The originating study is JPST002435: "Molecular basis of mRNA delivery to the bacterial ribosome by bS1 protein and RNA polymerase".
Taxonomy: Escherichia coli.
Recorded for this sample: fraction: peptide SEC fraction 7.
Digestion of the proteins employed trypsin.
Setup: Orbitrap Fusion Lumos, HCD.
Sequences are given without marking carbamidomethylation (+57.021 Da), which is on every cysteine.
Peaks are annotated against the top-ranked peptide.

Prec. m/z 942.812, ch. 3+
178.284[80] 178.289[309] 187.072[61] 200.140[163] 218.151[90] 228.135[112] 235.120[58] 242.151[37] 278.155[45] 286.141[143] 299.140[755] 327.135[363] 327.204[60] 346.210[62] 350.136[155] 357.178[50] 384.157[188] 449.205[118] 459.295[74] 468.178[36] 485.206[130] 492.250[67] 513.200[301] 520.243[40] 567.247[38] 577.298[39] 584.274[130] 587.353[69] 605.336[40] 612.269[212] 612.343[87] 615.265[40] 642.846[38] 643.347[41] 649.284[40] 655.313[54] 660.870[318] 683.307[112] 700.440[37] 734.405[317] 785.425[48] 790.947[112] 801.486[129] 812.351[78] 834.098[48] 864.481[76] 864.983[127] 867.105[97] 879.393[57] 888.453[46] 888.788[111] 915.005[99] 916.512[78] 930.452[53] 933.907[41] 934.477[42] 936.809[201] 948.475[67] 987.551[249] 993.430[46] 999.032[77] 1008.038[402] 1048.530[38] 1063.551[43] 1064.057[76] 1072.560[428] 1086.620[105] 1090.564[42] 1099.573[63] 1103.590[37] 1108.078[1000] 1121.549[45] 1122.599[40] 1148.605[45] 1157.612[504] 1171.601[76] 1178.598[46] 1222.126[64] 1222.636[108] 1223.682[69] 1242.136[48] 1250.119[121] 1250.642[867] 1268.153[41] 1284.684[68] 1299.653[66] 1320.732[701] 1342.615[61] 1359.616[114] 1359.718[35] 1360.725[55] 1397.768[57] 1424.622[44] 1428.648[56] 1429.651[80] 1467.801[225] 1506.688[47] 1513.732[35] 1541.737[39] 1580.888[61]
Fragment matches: 218.15 y2 +AK, 346.21 y3 +Q, 459.30 y4 +L, 587.35 y6 +GA, 700.44 y7 +L, 801.49 y8 +T, 916.51 y9 +D, 987.55 y10 +A, 1086.62 y11 +V, 1223.68 y12 +H, 612.34 y12 2+, 1320.73 y13 +P, 660.87 y13 2+, 1467.80 y14 +F, 734.41 y14 2+, 1580.89 y15 +L, 790.95 y15 2+, 864.48 y16 2+ +F, 915.01 y17 2+ +T, 1008.04 y19 2+ +EG, 1072.56 y20 2+ +E, 1108.08 y21 2+ +A, 1157.61 y22 2+ +V, 1222.13 y23 2+ +E, 1250.64 y24 2+ +G, 834.10 y24 3+, 888.45 y25 3+ +Y, 327.14 b2 +YY, 384.16 b3 +G, 513.20 b4 +E, 612.27 b5 +V, 683.31 b6 +A, 812.35 b7 +E, 1359.62 b12, 1506.69 b13 +F, 200.14 y2-H2O, 999.03 y19-H2O 2+, 1063.55 y20-H2O 2+, 1099.57 y21-NH3 2+, 1148.61 y22-H2O 2+, 1242.14 y24-NH3 2+, 299.14 a2, 485.21 a4, 584.27 a5, 655.31 a6, 936.81 parent-H2O 3+, 187.07 internal-GE, 235.12 internal-PH, 242.15 internal-LQ, 286.14 internal-GEV, 350.14 internal-YGE, 357.18 internal-GEVA, 449.21 internal-YGEV, 864.98 y16 2+ isotope, 888.79 y25 3+ isotope, 1064.06 y20-H2O 2+ isotope, 1222.64 y23 2+ isotope
Best candidate: YYGEVAEEGTFLFPHVADTLGALQAK
How sure: firm, 99%
Competing matches: none close
Modified residues: none
Chemical formula: C131H192N30O40
Calculated monoisotopic mass: 2825.3912 Da
Intensity explained: 80%
Backbone bonds with an ion: 22 of 25
Neutral mass: 2825.414 Da